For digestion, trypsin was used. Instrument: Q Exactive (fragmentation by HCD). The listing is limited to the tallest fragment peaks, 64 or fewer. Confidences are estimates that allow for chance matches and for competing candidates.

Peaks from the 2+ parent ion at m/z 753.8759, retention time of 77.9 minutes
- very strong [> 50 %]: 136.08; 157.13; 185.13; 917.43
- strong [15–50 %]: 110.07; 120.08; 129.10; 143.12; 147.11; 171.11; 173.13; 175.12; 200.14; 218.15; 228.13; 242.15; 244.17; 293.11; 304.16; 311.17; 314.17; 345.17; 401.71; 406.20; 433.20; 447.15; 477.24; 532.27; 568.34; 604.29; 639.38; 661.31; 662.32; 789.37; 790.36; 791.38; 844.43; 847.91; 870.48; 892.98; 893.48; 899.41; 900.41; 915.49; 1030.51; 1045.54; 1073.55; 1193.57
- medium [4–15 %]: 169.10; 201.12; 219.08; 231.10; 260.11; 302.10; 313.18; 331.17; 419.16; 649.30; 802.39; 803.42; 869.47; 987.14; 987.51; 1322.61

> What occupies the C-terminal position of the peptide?
Arginine, R.

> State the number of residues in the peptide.
12 amino acid residues.

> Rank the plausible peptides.
ALEYLQQEVEER
Confidence in the match: 0.99

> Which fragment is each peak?
175.12 y1 | 304.16 y2 | 433.20 y3 | 532.27 y4 | 661.31 y5 | 789.37 y6 | 917.43 y7 | 1030.51 y8 | 1193.57 y9 | 1322.61 y10 | 185.13 b2 | 314.17 b3 | 477.24 b4 | 899.41 y7-H2O | 900.41 y7-NH3 | 157.13 a2 | 242.15 int LQ | 293.11 int EY | 406.20 int LEY | 136.08 imm Y

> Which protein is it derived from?
Spliceosome associated factor 3, U4/U6 recycling protein (Sart3, Q9JLI8), residues 453 to 464.

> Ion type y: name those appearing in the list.
y1, y2, y3, y4, y5, y6, y7, y8, y9 and y10.

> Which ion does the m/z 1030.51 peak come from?
Peak at m/z 1030.51, assigned y8: the last 8 residues (LQQEVEER), charge 1+.

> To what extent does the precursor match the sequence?
The theoretical value, m/z 753.8754, yields a relative error of +0.7 ppm.